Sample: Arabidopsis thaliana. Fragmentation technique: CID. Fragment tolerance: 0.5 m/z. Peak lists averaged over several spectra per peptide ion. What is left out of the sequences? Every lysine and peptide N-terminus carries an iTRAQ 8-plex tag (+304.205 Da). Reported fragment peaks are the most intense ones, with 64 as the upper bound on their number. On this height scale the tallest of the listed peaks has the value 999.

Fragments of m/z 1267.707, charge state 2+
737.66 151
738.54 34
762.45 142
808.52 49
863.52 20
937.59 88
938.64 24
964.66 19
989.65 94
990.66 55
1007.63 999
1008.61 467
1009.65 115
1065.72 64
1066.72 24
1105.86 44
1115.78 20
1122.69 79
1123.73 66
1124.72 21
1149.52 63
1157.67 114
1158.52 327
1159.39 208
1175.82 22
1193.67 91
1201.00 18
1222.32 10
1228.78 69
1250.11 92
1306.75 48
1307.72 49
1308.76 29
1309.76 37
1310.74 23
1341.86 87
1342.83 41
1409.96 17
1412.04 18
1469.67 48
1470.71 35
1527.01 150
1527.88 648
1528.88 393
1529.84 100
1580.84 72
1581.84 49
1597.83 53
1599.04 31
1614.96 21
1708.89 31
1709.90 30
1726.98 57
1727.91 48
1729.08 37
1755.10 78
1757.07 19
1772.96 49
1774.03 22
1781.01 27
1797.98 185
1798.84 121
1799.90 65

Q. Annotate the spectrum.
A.
762.45 y(6)
863.52 y(7)
1007.63 y(9)
1122.69 y(10)
1193.67 y(11)
1306.75 y(12)
1726.98 y(15)
1797.98 y(16)
737.66 b(1)
808.52 b(2)
937.59 b(3)
1065.72 b(4)
1228.78 b(5)
1341.86 b(6)
1527.88 b(8)
1614.96 b(9)
1772.96 b(11)
989.65 y(9)-18
1580.84 y(14)-17
1708.89 y(15)-18
1781.01 y(16)-17
1755.10 b(11)-18
738.54 b(1) M+1
938.64 b(3) M+1
1008.61 y(9) M+1
1066.72 b(4) M+1
1123.73 y(10) M+1
1342.83 b(6) M+1
1528.88 b(8) M+1
1581.84 y(14)-17 M+1
1727.91 y(15) M+1
1774.03 b(11) M+1
1798.84 y(16) M+1

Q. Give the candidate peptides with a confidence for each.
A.
1) KAEQYLADSGTPYTIIR [99%]

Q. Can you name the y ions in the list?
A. y6, y7, y9, y10, y11, y12, y15 and y16.

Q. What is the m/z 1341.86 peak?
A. The ion at m/z 1341.86 is b(6), corresponding to the first 6 residues (KAEQYL), charge 1+.